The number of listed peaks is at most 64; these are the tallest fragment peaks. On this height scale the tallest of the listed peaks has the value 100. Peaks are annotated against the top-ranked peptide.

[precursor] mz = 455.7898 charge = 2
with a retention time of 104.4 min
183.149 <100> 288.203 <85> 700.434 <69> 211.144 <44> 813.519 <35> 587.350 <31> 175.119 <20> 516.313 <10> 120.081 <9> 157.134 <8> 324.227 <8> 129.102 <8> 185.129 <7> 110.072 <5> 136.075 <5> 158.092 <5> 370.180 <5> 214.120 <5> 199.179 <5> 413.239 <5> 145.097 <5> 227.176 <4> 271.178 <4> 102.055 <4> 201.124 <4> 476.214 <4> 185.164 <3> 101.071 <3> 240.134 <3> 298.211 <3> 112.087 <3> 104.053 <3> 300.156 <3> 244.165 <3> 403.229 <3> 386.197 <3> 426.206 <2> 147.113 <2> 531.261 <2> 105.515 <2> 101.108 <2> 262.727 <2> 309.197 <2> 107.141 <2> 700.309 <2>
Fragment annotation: 175.119 y1, 288.203 y2, 403.229 y3, 516.313 y4, 587.350 y5, 700.434 y6, 813.519 y7, 211.144 b2, 324.227 b3, 158.092 y1-17, 271.178 y2-17, 183.149 a2, 157.134 internal LA-28, 185.129 internal LA, 199.179 internal LL-28, 227.176 internal LL, 298.211 internal LLA, 300.156 internal ALD, 413.239 internal LALD, 112.087 imm R-17
Peptide matches: {"PLLALDLR": "99%"}
Molecular formula: C42H75N11O11; Theoretical neutral mass: 909.5648 Da; Precursor error: +0.3 ppm; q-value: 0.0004; Residues the ladder does not order: none

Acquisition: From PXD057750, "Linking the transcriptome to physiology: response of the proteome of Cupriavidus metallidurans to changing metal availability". Source organism: Cupriavidus metallidurans CH34. Sample conditions: medium: Tris-buffered mineral salt medium with sodium gluconate. The protease used was trypsin. Data were collected with HCD fragmentation on Orbitrap Exploris 480.